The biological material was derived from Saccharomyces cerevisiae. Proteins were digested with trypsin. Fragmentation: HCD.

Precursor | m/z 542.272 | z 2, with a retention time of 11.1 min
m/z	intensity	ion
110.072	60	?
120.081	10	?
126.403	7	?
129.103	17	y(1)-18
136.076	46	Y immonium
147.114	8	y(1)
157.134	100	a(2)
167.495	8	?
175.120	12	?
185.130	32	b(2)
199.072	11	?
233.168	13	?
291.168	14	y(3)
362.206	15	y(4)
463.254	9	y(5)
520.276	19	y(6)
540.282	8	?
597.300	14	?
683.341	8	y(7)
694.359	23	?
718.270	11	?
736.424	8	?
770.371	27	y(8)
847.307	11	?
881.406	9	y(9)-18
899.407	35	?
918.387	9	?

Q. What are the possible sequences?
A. AIESYGTASGK (99%)